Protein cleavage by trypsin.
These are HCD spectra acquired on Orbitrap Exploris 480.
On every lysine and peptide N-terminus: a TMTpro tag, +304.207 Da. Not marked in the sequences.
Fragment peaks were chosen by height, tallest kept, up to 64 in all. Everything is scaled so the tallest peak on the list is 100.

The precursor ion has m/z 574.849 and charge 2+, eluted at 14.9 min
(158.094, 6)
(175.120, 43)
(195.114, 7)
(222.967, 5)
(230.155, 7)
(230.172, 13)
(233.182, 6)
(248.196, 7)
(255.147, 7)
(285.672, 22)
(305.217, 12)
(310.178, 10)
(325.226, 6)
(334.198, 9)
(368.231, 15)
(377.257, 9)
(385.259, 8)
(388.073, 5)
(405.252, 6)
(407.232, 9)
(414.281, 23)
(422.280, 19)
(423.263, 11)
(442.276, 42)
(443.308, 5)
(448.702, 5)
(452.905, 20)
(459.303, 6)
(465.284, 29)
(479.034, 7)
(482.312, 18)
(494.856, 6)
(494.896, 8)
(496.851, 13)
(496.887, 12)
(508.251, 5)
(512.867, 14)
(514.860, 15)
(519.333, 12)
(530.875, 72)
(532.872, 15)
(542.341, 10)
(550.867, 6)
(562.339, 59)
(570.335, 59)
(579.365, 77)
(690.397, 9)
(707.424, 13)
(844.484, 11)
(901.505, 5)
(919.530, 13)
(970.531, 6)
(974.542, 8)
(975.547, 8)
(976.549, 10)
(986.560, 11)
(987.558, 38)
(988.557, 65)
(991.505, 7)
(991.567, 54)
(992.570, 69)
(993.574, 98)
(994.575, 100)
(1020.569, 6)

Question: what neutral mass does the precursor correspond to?
Evaluating 2 × (m/z − 1.00728) gives 1147.683 Da.

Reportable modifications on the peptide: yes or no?
No modifications to list.

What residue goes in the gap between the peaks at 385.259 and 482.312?
Peak-to-peak difference 97.053; matches proline (P), residue mass 97.053.

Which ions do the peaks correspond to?
579.365 → y5
562.339 → y5-NH3
570.335 → b2
175.120 → y1
442.276 → b1
465.284 → y4-NH3
414.281 → a1
482.312 → y4
368.231 → y3-NH3
707.424 → y6
305.217 → cleaved tag
542.341 → a2
690.397 → y6-NH3
385.259 → y3
405.252 → PPPI internal
158.094 → y1-NH3

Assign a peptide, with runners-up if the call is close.
1) HQPPPIR 0.99

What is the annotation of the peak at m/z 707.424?
The peak at m/z 707.424 is assigned to y6, which represents the last 6 residues (QPPPIR), charge 1+.